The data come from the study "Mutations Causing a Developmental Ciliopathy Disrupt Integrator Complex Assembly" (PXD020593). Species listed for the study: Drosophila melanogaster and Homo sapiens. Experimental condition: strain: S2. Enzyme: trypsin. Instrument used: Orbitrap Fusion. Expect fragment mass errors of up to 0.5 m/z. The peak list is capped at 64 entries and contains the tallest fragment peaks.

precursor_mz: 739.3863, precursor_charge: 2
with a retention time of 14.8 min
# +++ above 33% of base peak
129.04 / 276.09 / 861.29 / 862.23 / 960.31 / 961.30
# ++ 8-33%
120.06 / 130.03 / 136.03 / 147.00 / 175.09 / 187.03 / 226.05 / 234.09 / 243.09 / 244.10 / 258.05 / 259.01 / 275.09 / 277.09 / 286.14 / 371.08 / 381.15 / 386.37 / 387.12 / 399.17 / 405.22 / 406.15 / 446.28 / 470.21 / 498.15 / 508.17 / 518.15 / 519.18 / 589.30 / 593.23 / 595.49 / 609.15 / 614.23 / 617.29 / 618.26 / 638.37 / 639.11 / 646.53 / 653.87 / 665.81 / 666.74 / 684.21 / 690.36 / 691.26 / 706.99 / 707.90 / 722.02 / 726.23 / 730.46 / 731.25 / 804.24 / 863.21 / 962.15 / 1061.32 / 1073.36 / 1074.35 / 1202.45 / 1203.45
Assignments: 861.29 [y8] | 960.31 [y9] | 862.23 [y8+i] | 276.09 [b2] | 961.30 [y9+i] | 730.46 [parent-18^2] | 1073.36 [y10] | 405.22 [b3] | 1202.45 [y11] | 446.28 [y4] | 175.09 [y1] | 1074.35 [y10+i] | 690.36 [y6] | 665.81 [y12^2] | 617.29 [b5] | 518.15 [b4] | 804.24 [y7] | 589.30 [a5] | 406.15 [b3+i] | 259.01 [b2-17] | 258.05 [b2-18] | 387.12 [b3-18]
Peptide: FKEIVGNEDTVAR (99%)
Molecular formula: C64H104N18O22
Precursor mass error: +0.5 ppm
Source protein: Replication factor C subunit 2 (RfC4, P53034)
Taxon: Drosophila melanogaster
Residues the ladder does not order: E8-D9, T10-A12